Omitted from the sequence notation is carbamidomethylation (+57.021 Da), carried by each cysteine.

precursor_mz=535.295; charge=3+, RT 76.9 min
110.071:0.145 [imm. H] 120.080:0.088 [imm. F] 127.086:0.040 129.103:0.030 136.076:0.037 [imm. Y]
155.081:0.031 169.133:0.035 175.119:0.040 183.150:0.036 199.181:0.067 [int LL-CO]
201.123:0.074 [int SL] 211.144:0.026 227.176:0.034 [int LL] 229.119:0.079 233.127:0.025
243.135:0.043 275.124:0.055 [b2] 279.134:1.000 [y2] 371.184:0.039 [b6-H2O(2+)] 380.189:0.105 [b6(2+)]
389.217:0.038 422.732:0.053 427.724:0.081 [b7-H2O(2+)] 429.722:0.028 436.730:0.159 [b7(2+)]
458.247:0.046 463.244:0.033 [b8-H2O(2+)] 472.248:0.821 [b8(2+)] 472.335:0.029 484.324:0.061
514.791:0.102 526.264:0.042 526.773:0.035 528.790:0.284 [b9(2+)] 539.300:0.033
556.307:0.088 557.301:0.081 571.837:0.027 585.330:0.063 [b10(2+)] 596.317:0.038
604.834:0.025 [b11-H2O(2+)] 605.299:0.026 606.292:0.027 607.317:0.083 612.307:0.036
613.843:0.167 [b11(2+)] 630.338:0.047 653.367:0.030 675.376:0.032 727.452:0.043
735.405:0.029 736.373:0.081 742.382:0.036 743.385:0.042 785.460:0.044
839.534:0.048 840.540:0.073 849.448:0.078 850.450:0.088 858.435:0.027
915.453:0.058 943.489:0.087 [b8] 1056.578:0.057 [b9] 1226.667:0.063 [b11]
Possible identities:
1) HHFLHSLALLGVPY (0.99)
Mods: none; Calculated mass: 1602.8671 Da; Share of listed intensity explained: 63%; Measured neutral mass: 1602.863 Da; Termini: one end was not made by the enzyme

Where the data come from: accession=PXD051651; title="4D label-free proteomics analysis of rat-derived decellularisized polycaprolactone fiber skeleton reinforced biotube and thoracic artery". The sample under study is from Rattus norvegicus. Peptides were produced with trypsin as the protease. Instrument: Orbitrap Fusion; fragmentation: HCD.